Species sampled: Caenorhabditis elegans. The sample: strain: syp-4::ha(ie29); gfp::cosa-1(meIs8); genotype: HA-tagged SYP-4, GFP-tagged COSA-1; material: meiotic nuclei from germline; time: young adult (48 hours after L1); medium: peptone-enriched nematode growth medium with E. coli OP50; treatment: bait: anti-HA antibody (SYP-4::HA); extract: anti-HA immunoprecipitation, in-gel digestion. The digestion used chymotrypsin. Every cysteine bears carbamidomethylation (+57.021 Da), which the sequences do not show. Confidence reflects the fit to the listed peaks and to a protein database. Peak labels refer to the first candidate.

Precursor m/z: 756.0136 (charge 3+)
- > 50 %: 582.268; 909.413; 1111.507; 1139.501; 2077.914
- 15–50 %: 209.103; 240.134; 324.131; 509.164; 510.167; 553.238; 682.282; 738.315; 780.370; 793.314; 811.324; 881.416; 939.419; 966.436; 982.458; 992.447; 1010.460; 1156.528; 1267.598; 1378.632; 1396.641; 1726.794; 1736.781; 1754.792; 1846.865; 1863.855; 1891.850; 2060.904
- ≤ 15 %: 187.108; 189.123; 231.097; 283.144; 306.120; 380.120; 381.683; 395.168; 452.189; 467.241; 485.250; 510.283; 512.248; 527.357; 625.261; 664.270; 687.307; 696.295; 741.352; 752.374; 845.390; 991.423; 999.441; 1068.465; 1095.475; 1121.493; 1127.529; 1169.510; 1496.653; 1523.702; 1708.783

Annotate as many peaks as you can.
mz,ion
189.123,y2
512.248,y5
741.352,y8
999.441,y10
1127.529,y11
467.241,b3
582.268,b4
780.370,b6
909.413,b7
1010.460,b8
1139.501,b9
1267.598,b10
1396.641,b11
1754.792,b15
1891.850,b16
2077.914,b18
381.683,b6-18^2
992.447,b8-18
1121.493,b9-18
1378.632,b11-18
1736.781,b15-18
2060.904,b18-17
283.144,a2
752.374,a6
881.416,a7
982.458,a8
1111.507,a9
1726.794,a15
1863.855,a16
209.103,internal-AH
231.097,internal-TE
324.131,internal-HAD
395.168,internal-AHAD

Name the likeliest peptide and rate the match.
FYRDPTETEKEETGAHADVA [0.99]

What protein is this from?
Small ribosomal subunit protein uS2 (rps-0, P46769), residues 208 to 227.

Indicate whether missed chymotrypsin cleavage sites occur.
The chain stayed uncut after F1 and Y2, which makes 2.

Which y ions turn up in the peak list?
y2, y5, y8, y10 and y11.